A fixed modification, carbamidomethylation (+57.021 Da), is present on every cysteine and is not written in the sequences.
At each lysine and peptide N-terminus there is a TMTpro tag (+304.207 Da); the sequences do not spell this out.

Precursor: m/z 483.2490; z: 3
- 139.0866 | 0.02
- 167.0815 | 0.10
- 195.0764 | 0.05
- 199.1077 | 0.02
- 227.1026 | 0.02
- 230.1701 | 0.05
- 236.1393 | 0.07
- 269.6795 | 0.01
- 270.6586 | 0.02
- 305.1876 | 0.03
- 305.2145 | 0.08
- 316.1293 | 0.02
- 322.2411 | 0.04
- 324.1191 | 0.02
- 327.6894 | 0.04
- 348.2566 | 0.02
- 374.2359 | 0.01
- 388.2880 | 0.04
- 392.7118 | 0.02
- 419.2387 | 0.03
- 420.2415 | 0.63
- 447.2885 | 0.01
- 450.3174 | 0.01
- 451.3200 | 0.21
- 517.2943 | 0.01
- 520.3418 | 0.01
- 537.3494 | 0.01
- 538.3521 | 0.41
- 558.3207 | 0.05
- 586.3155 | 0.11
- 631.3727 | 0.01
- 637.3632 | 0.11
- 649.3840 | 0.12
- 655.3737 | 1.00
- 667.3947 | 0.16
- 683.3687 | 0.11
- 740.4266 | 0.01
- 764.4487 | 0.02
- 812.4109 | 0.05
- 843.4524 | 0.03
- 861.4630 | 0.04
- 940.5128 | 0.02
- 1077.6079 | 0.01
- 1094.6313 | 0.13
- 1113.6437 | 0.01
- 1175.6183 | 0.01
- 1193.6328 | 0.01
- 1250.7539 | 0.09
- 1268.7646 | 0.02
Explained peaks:
ion	m/z
y1	451.3200
y2	538.3521
y2 2+	269.6795
y3	667.3947
y4	764.4487
b1	420.2415
b2	517.2943
y2-H2O	520.3418
y3-H2O	649.3840
b3-H3PO4	586.3155
b4-H3PO4	683.3687
b5-H3PO4	812.4109
PE-CO internal	199.1077
PE internal	227.1026
tag ion	305.2145
Interpretation: DPS(ph)PESK, very strong
PTMs: phosphorylation on S3 | Intensity explained: 48% | Cleavages seen: 6 of 6 | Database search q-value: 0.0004 | Source protein: Polyhomeotic-like protein 3 (Phc3, Q8CHP6) | Residues: 259-265 | Order not shown by the fragments: none

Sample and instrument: Derived from Mus musculus. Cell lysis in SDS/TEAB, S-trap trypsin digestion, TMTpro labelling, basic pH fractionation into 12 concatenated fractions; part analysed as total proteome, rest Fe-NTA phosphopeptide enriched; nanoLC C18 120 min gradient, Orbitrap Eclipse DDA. Conditions of this sample: material: chondrocytes; extract: phosphopeptide enriched (Fe-NTA); fraction: 10. The proteins were cleaved with trypsin.